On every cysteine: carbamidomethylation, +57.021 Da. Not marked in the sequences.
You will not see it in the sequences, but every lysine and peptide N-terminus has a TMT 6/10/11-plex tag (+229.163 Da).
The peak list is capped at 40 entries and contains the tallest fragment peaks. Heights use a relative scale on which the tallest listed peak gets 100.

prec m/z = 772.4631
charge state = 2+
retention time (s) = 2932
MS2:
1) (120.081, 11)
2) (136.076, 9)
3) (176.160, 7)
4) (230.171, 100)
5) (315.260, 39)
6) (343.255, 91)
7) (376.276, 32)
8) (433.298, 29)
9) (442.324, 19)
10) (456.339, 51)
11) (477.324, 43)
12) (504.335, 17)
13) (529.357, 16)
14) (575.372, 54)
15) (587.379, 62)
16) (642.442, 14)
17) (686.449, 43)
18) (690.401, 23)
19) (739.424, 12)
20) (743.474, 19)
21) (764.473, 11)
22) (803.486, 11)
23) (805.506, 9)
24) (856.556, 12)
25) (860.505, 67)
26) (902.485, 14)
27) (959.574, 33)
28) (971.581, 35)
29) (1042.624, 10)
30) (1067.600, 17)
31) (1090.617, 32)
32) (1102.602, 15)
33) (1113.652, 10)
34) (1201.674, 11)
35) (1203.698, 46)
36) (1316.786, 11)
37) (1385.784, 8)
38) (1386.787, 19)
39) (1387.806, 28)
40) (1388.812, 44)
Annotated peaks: 376.28 [y1 +K], 477.32 [y2 +T], 739.42 [y4 +FD], 902.49 [y5 +Y], 1102.60 [y7 +SL], 1201.67 [y8 +V], 343.26 [b1 +L], 442.32 [b2 +V], 529.36 [b3 +S], 642.44 [b4 +L], 805.51 [b5 +Y], 1067.60 [b7 +FD], 315.26 [a1], 120.08 [imm(F)], 136.08 [imm(Y)], 230.17 [tag ion]
Plausible peptides:
* LVSLYFDTK (confidence 99%)
PTMs: only the fixed ones | Monoisotopic mass: 1542.9063 Da | Mass error: +3.4 ppm | Intensity explained: 40% | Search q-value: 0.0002 | Order not shown by the fragments: F6-D7

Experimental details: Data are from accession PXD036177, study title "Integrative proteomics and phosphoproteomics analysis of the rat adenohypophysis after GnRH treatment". organism=Rattus norvegicus. Sample details: material: adenohypophysis; multiplexed conditions: negative control and GnRH (gonadorelin) treated. Proteins were proteolysed with trypsin. Acquisition: HCD on Q Exactive HF.